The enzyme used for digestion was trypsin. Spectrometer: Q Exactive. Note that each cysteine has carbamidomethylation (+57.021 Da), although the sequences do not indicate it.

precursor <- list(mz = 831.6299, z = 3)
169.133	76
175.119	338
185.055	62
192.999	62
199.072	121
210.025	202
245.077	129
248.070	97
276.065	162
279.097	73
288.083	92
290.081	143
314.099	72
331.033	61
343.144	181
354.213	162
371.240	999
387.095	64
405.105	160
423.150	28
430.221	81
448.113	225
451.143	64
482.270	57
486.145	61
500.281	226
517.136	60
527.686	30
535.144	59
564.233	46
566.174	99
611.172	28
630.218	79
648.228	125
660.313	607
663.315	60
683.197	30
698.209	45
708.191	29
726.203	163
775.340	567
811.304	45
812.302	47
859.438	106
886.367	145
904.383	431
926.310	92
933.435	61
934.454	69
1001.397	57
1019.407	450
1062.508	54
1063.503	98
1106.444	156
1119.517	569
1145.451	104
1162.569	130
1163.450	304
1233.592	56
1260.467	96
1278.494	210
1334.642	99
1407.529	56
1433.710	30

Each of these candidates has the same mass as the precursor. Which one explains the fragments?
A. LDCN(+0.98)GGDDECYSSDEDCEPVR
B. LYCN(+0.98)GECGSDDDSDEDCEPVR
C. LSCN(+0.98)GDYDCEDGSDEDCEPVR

C
b and y ions matched: 8 for A, 8 for B and 13 for C.

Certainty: 95%
Matched peaks: 175.119 -> y1 | 245.077 -> internal ED | 248.070 -> internal SC | 276.065 -> internal CN(+0.98) | 279.097 -> internal DY | 288.083 -> internal N(+0.98)GD | 290.081 -> internal CE | 343.144 -> b3-H2O | 354.213 -> y3-NH3 | 371.240 -> y3 | 387.095 -> internal DCE-H2O | 405.105 -> internal DCE | 448.113 -> internal CN(+0.98)GD | 451.143 -> internal N(+0.98)GDY | 482.270 -> y4-H2O | 500.281 -> y4 | 630.218 -> b6-H2O | 648.228 -> b6 | 660.313 -> y5 | 775.340 -> y6 | 886.367 -> y7-H2O | 904.383 -> y7 | 926.310 -> b8 | 1001.397 -> y8-H2O | 1019.407 -> y8 | 1106.444 -> y9 | 1145.451 -> y10-H2O | 1163.450 -> y10 | 1260.467 -> y11-H2O | 1278.494 -> y11 | 1407.529 -> y12